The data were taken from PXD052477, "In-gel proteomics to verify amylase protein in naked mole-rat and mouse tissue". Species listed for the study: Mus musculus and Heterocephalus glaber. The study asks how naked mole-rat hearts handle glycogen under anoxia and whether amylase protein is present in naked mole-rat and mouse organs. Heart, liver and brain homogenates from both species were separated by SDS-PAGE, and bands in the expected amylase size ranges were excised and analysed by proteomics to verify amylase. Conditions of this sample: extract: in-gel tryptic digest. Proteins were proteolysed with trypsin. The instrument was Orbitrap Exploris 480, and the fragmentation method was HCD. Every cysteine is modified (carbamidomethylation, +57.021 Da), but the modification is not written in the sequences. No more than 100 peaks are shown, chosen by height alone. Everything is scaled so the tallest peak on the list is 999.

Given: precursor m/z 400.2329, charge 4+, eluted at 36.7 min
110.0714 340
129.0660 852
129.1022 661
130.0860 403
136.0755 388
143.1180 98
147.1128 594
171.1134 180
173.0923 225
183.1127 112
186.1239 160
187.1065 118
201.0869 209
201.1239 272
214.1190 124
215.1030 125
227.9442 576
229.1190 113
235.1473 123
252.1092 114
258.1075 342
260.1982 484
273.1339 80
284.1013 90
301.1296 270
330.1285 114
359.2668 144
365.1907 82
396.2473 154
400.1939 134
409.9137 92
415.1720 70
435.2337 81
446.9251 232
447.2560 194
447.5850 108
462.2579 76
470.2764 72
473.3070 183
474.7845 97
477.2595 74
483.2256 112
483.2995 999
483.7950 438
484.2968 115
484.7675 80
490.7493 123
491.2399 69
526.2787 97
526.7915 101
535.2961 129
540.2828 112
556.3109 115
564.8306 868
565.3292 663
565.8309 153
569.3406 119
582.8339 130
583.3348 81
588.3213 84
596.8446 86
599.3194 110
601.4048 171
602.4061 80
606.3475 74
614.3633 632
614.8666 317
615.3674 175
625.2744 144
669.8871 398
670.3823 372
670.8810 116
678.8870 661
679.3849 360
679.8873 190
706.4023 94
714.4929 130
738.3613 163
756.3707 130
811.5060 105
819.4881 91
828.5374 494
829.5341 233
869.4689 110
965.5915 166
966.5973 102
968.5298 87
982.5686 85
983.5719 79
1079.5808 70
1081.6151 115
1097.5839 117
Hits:
1) IGAEVYHNLKNVIK | 0.99
Elemental formula: C73H120N20O20
Monoisotopic mass: 1596.8988 Da
Error: +2.3 ppm
Matched intensity: 69%
Bond coverage: 12 of 13
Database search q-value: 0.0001
Identified fragments: y(1) (147.11), y(2) (260.20), y(3) (359.27), y(4) (473.31), y(5) (601.40), y(6) (714.49), y(7) (828.54), y(8) (965.59), y(8)++ (483.30), y(9)++ (564.83), y(10)++ (614.36), y(10)+++ (409.91), y(11)++ (678.89), b(2) (171.11), y(1)-H2O (129.10), y(1)-NH3 (130.09), y(7)-NH3 (811.51), y(8)-NH3++ (474.78), y(9)-NH3++ (556.31), y(11)-H2O++ (669.89), b(9)-NH3++ (490.75), a(2) (143.12), internal GA (129.07), internal AE-CO (173.09), internal NV-CO (186.12), internal AE (201.09), internal EV-CO (201.12), internal NV (214.12), internal EV (229.12), internal HN (252.11), internal GAE (258.11), internal YH-CO (273.13), internal YH (301.13), internal YHN (415.17), internal NLKN (470.28), imm(H) (110.07), imm(Y) (136.08), y(9)++ iso1 (565.33), y(9)++ iso2 (565.83), y(5) iso1 (602.41), y(10)++ iso1 (614.87), y(10)++ iso2 (615.37), y(11)++ iso1 (679.38), y(11)++ iso2 (679.89), y(7) iso1 (829.53), y(8) iso1 (966.60)